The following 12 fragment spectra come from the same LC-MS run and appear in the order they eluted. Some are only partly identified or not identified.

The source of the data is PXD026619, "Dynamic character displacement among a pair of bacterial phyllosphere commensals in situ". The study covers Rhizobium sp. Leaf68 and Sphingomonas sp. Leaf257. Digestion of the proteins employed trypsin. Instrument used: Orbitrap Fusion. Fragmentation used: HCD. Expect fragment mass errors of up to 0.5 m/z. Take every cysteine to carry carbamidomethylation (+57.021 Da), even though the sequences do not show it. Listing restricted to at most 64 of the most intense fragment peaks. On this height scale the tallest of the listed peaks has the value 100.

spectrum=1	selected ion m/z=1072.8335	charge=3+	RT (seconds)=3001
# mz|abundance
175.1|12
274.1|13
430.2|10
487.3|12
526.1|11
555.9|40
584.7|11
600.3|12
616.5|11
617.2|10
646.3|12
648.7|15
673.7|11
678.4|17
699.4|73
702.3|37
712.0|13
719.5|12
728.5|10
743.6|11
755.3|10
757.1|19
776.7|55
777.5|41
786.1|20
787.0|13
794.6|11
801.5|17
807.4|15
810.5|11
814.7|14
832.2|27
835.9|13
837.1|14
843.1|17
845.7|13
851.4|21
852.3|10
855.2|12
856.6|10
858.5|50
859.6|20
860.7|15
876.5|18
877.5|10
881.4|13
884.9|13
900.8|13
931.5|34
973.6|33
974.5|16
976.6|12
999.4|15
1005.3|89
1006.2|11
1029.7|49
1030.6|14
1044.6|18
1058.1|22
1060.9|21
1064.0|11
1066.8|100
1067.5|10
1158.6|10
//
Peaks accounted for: y1+ or a2+ (175.1), b3+ or y2+ (274.1), y4+ (430.2), y5+ (487.3), y12++ (555.9), b6+ (600.3), y15++ (699.4), y8+ (702.3), b15++ (728.5), y16++ (757.1), y9+ (801.5), y17++ (807.4), y10+ (858.5), y10+ M+1 (859.6), y18++ (881.4), y19++ (931.5), y11+ (973.6), y11+ M+1 (974.5), y31+++ (1005.3), y21++ (1029.7), b21-H2O++ (1044.6), parent-H2O+++ (1066.8), b12+ or y23++ (1158.6)
Leading candidate: SDAVARGEGGEEPVTFTDTGEHDGVGGTGGVVR isolated at M+1, 99%
Monoisotopic mass: 3214.4763 Da | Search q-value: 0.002

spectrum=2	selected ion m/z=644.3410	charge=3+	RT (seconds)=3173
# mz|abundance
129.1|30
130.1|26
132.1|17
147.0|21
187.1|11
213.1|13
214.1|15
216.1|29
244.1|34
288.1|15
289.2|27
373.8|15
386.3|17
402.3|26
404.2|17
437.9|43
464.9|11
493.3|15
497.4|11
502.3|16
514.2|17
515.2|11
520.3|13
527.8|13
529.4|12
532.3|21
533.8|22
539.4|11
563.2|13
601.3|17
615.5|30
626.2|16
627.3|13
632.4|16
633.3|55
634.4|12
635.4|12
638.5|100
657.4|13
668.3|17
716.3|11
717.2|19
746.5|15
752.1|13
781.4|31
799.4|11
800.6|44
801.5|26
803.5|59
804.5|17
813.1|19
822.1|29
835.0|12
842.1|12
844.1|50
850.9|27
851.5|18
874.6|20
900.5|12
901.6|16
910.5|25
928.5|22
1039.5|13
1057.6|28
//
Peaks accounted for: nothing assigned
Leading candidate: no confident match

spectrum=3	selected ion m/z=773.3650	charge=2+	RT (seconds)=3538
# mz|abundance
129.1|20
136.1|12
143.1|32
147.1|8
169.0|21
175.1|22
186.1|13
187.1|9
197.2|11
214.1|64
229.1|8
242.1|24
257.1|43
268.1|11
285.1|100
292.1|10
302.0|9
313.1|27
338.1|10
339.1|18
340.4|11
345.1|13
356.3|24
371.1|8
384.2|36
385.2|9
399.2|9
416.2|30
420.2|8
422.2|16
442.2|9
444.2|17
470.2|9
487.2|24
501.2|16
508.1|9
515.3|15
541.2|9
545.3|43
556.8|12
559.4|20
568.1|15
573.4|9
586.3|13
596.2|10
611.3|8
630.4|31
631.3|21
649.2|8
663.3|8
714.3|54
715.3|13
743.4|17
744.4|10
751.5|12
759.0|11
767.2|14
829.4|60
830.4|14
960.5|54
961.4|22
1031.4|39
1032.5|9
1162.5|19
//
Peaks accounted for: imm. Y (136.1), b2+ (143.1), y1+ (175.1), a3+ (186.1), b3+ (214.1), a4+ (257.1), b4+ (285.1), y2+ (338.1), a5+ (356.3), b5+ (384.2), b5+ M+1 (385.2), a6+ (487.2), y3+ (501.2), b6+ (515.3), b7+ (586.3), y5+ (714.3), y5+ M+1 (715.3), y6+ (829.4), y6+ M+1 (830.4), y7+ (960.5), y7+ M+1 (961.4), y8+ (1031.4), y8+ M+1 (1032.5), y9+ (1162.5)
Leading candidate: AAAAVMAMN(deam)NVYYR, 75%; else AAAAVMAMNN(deam)VYYR, 20%
Protein match: Alkyl hydroperoxide reductase AhpD (ahpD, A0ABU5LKQ0) | Residues: 73-86

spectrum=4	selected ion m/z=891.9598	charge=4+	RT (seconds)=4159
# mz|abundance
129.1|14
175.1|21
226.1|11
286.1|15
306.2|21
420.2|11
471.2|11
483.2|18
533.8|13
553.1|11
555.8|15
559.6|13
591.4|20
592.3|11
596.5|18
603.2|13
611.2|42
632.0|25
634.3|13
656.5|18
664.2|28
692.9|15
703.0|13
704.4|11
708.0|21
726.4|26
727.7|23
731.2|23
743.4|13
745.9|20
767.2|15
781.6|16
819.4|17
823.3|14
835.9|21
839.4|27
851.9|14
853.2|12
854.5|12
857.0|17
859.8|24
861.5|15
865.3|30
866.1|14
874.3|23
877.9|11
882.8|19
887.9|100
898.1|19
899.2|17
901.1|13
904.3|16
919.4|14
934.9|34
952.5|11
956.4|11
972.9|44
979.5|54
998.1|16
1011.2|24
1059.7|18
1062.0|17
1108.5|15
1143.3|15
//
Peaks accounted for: y1+ (175.1), y5++ (306.2), y4+ (483.2), y11++ (591.4), y5+ (611.2), y6+ (726.4), y7+ (839.4), b8+ (919.4), y26+++ (934.9), y8+ (952.5), y27+++ (972.9), b28-H2O+++ or b28-NH3+++ (979.5)
Leading candidate: EGAQVYDRDNNPVDRPVTLSGVTGALIDKGNHR isolated at M+1, 85%
Monoisotopic mass: 3562.7877 Da | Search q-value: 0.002 | Protein match: Glutamine--fructose-6-phosphate aminotransferase [isomerizing] (glmS, A0A7Y7QUD7) | Residues: 217-249

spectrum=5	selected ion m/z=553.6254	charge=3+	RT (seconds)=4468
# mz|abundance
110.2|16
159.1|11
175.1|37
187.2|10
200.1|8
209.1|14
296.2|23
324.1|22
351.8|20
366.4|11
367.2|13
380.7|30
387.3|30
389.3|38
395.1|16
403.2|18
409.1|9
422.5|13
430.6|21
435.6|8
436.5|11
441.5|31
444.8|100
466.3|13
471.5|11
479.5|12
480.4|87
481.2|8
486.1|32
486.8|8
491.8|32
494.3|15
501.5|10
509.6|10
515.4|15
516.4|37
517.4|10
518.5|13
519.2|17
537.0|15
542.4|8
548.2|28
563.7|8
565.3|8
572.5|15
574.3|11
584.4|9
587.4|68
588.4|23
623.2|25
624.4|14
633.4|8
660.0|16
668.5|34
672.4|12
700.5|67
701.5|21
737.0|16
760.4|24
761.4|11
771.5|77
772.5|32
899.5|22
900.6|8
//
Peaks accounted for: imm. H (110.2), a2+ (159.1), y1+ (175.1), b2+ (187.2), a3+ (296.2), b3+ (324.1), a4+ (367.2), b7++ (380.7), y10+++ (389.3), b4+ (395.1), y3+ (403.2), b8-H2O++ (435.6), b8++ (444.8), b9-H2O++ (471.5), b9++ (480.4), y13+++ (491.8), b5+ (494.3), y4+ (516.4), y4+ M+1 (517.4), b10++ (537.0), b11++ (572.5), y5+ (587.4), y5+ M+1 (588.4), b6+ (623.2), y12++ (668.5), y6+ (700.5), y6+ M+1 (701.5), y13++ (737.0), b7+ (760.4), b7+ M+1 (761.4), y7+ (771.5), y8+ (899.5), y8+ M+1 (900.6)
Leading candidate: N(deam)AHAVEHQALALIDR, 98%
Monoisotopic mass: 1657.8536 Da | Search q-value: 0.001

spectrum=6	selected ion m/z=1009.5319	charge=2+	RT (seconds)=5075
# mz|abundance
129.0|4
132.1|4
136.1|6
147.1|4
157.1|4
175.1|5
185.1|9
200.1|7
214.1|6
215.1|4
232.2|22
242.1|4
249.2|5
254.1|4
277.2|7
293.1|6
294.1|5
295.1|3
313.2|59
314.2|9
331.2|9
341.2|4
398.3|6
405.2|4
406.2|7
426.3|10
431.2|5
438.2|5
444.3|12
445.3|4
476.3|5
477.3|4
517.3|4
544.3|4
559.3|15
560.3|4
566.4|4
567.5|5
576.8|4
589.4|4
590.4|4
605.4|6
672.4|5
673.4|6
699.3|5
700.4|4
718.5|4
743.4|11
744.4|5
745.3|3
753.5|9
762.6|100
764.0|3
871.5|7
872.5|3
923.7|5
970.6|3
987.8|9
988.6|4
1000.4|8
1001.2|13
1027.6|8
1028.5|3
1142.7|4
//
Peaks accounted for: imm. Y (136.1), y1+ (175.1), b2+ (185.1), y2-H2O+ (214.1), y2+ (232.2), b3+ (313.2), y3+ (331.2), a4+ (398.3), b4+ (426.3), y4+ (444.3), y4+ M+1 (445.3), y5+ (559.3), y5+ M+1 (560.3), b5+ (589.4), y6+ (672.4), b6+ (718.5), y7+ (743.4), y7+ M+1 (744.4), y8+ (871.5), y8+ M+1 (872.5), y9+ (970.6), parent-H2O++ (1000.4), y10+ (1027.6), y10+ M+1 (1028.5), y11+ (1142.7)
Leading candidate: IAQIYEGTN(deam)GVQALDLVGR, 90%
Monoisotopic mass: 2017.0480 Da

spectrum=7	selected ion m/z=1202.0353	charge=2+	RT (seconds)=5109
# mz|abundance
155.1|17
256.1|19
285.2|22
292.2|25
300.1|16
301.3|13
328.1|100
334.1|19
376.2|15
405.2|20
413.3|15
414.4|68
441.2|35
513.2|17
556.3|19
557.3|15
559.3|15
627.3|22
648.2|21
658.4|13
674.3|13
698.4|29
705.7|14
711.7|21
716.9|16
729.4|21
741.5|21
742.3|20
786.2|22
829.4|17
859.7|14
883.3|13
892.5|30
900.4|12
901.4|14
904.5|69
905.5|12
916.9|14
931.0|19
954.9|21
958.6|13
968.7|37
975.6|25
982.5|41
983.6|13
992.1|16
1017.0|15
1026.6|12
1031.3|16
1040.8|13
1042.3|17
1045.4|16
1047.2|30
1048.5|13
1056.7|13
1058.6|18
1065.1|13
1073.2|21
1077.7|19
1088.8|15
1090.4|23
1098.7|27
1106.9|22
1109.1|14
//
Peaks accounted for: a2+ (300.1), b2+ (328.1), a3+ (413.3), b3+ (441.2), b4+ (556.3), b5+ (627.3), b6+ (741.5), b7+ (904.5), b7+ M+1 (905.5), b8-NH3+ (958.6), b8+ (975.6), y8+ (982.5), y8+ M+1 (983.6), b9+ (1090.4)
Leading candidate: (carb)-FHLDANYADPAYSFQNETTR, 85%
Monoisotopic mass: 2402.0564 Da | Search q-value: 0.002 | Protein match: TonB-dependent receptor (N4G62_03920, A0ABU5LMK3) | Residues: 712-731

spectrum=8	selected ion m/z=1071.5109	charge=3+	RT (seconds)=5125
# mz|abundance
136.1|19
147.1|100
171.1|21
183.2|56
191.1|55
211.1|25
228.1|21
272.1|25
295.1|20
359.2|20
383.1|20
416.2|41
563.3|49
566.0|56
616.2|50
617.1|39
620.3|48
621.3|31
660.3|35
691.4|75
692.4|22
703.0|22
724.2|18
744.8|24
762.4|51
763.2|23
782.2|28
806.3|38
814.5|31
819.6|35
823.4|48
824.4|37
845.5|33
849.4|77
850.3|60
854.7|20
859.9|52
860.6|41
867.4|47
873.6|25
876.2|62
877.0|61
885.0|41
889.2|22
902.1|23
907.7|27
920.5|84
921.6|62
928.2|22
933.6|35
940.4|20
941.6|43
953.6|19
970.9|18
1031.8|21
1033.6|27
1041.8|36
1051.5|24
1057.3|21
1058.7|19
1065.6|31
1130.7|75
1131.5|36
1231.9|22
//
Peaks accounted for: imm. Y (136.1), b2-H2O+ (211.1), y2+ (272.1), y3+ (359.2), b4-NH3+ (383.1), y4+ (416.2), y5+ or b5+ (563.3), y12++ (566.0), y6+ (620.3), b6-NH3+ (660.3), y7+ (691.4), y7+ M+1 (692.4), y8+ (762.4), y8+ M+1 (763.2), y17++ (823.4), y9+ (849.4), y18++ (873.6), b15++ (885.0), y10+ (920.5), y10+ M+1 (921.6), b16++ (941.6), y11+ (1033.6), b18++ (1041.8), parent-H2O+++ (1065.6), y12+ (1130.7), y12+ M+1 (1131.5), y13+ (1231.9)
Leading candidate: LDGNYNFYNHNNTSNIVTPIASAAGFGSPR isolated at M+1, 75%

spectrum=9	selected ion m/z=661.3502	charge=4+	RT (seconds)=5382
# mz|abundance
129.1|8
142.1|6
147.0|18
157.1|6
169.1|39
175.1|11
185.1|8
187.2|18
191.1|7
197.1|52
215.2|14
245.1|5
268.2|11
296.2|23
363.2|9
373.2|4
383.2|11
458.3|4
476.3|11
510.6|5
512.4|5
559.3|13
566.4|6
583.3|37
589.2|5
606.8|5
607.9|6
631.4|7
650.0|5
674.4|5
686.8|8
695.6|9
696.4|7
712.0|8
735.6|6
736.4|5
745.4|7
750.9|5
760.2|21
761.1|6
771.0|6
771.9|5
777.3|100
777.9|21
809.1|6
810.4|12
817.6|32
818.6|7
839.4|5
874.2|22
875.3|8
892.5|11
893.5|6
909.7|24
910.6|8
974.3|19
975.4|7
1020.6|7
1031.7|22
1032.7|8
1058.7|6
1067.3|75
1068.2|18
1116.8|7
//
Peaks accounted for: y1-H2O+ (157.1), y1+ (175.1), a2+ (187.2), b2-H2O+ (197.1), b2+ (215.2), b3-H2O+ (296.2), y6++ (373.2), a4+ (383.2), y4+ (559.3), y10++ (631.4), y5+ (674.4), y11++ (695.6), y18+++ (712.0), y6+ (745.4), y12++ (760.2), y20+++ (777.3), y21+++ (810.4), y13++ (817.6), b8+ (839.4), y7+ (892.5), y7+ M+1 (893.5), y16++ (974.3), y8+ (1020.6), y17++ (1031.7), y18++ (1067.3), y19++ (1116.8)
Leading candidate: LTVPVADE(me)AVDEQLQKFADQQKR, 50%; else LTVPVADEAVD(me)EQLQKFADQQKR, 20%; else LTVPVAD(me)EAVDEQLQKFADQQKR, 10%
Protein match: Trigger factor (tig, A0ABU5LRN5) | Residues: 129-151

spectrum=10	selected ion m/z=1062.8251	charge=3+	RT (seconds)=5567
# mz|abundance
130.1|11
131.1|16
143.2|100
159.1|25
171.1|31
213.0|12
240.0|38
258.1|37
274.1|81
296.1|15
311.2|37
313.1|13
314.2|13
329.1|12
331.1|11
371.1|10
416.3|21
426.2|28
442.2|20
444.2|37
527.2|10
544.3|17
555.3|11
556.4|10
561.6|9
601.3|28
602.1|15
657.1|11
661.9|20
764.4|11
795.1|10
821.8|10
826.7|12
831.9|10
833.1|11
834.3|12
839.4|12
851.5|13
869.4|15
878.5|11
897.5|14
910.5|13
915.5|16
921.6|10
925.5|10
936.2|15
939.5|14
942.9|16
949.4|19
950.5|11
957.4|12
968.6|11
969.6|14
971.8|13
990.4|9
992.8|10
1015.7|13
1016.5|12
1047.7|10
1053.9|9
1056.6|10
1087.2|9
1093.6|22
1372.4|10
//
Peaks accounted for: y1-NH3+ (130.1), a2+ (143.2), imm. W (159.1), b2+ (171.1), b3-H2O+ (240.0), b3+ (258.1), b4-H2O+ (311.2), b5-H2O+ (426.2), b5+ (444.2), y4+ (544.3), y5+ (601.3), y12++ (661.9), y6+ (764.4), y16++ (869.4), y7+ (878.5), y17++ (897.5), b9-H2O+ (925.5), y8+ (949.4), y8+ M+1 (950.5), b19++ (990.4), y19++ (1015.7), b20++ (1047.7), y10+ (1093.6), y25++ (1372.4)
Leading candidate: GISADPDTWTIHVGPMSVNN(deam)GSANYGPNWK, 80%; else GISADPDTWTIHVGPMSVN(deam)NGSANYGPNWK, 20%
Protein match: Membrane protein insertase YidC (yidC, A0ABU5LSX3) | Residues: 206-235

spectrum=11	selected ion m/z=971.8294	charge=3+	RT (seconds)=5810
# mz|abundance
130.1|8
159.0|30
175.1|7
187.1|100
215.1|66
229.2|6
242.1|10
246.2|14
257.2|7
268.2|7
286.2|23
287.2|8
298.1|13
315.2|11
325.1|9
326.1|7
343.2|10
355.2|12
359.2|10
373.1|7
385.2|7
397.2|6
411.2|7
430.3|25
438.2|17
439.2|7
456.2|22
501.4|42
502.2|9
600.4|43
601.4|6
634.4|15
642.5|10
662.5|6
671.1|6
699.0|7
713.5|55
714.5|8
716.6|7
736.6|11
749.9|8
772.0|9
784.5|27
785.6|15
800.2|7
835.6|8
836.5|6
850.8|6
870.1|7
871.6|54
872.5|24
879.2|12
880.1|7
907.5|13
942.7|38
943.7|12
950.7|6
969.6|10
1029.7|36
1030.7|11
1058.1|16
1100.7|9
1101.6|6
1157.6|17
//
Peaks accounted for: nothing assigned
Leading candidate: unassigned

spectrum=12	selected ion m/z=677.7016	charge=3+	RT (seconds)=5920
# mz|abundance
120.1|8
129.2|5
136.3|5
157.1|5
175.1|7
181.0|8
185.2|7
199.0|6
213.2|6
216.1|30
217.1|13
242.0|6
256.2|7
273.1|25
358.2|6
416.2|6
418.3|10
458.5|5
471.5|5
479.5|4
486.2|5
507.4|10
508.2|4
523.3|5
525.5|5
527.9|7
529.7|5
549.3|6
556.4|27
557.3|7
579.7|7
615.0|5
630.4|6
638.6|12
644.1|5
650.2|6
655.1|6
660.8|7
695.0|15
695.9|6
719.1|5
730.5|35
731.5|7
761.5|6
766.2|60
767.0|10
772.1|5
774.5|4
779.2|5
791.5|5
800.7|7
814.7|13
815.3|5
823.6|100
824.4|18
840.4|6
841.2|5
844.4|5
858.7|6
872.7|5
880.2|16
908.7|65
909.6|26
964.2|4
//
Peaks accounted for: imm. F (120.1), y1-H2O+ (157.1), y1+ (175.1), b2-NH3+ (199.0), b2+ (216.1), b3+ (273.1), y8++ (507.4), y10++ (638.6), y11++ (695.0), y12++ (730.5), y13++ (766.2), y14++ (823.6), b16++ (872.7), y15++ (880.2), y16++ (908.7)
Leading candidate: SQGLN(deam)AALFDIERVEVLR, 90%
Monoisotopic mass: 2030.0797 Da